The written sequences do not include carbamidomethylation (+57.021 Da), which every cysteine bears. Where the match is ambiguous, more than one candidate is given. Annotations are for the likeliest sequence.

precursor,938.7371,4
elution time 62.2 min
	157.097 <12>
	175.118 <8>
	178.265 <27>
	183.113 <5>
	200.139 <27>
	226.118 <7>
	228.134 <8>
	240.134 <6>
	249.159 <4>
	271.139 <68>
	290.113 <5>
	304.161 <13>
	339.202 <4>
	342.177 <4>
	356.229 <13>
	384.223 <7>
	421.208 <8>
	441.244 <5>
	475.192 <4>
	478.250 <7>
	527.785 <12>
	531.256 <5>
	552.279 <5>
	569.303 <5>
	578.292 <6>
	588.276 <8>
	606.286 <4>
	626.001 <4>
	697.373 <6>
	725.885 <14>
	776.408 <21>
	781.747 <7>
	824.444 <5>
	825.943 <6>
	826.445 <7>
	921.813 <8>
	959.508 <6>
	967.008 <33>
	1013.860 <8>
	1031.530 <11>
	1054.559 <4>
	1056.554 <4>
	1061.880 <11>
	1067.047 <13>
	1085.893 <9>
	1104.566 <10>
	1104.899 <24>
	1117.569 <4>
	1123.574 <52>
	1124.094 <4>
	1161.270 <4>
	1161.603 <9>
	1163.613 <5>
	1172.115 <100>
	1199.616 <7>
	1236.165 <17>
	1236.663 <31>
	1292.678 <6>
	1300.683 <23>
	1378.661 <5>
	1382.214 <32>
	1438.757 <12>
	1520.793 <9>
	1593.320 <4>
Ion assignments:
175.118 → y1 +R
304.161 → y2 +E
478.250 → y8(2+)
1054.559 → y9 +V
527.785 → y9(2+)
697.373 → y12(2+) +PIE
725.885 → y13(2+) +G
776.408 → y14(2+) +T
825.943 → y15(2+) +V
626.001 → y17(3+) +PQ
967.008 → y18(2+) +G
1031.530 → y19(2+) +E
1067.047 → y20(2+) +A
1172.115 → y22(2+) +PL
781.747 → y22(3+)
1236.165 → y23(2+) +K
824.444 → y23(3+)
1300.683 → y24(2+) +E
1382.214 → y25(2+) +Y
921.813 → y25(3+)
1438.757 → y26(2+) +I
959.508 → y26(3+)
1013.860 → y27(3+) +Y
1061.880 → y29(3+) +GS
1104.566 → y31(3+) +GA
1161.270 → y33(3+) +IG
157.097 → b2 +GV
271.139 → b3 +N
384.223 → b4 +I
441.244 → b5 +G
569.303 → b7 +GA
421.208 → y7-NH3(2+)
1163.613 → y22-NH3(2+)
552.279 → b7-NH3
356.229 → a4
200.139 → internal NI-CO
226.118 → internal PQ
228.134 → internal NI
342.177 → internal NIGG
826.445 → y15(2+) iso1
1104.899 → y31(3+) iso1
1161.603 → y33(3+) iso1
1236.663 → y23(2+) iso1
Matches:
#1 GVNIGGAGSYIYEKPLAEGPQVTGPIEVPTARPEER | 0.99
Elemental formula: C166H263N45O54; Calculated monoisotopic mass: 3750.9217 Da; Matched intensity: 78%; Bond coverage: 23 of 35; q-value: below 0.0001; From protein: Cysteine-rich protein 2 (CRIP2, A0A2I3NHV4); Observed mass: 3750.919 Da; Stretches of unproven order: G1-V2, G6-A7, G8-S9, P15-L16, P20-Q21, P25-E27, P29-E34

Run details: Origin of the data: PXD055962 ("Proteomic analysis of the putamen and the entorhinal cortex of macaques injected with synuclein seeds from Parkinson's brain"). Recorded for this sample: organism: Papio (baboon). Proteins were proteolysed with trypsin. Measured on Orbitrap Fusion Lumos (HCD).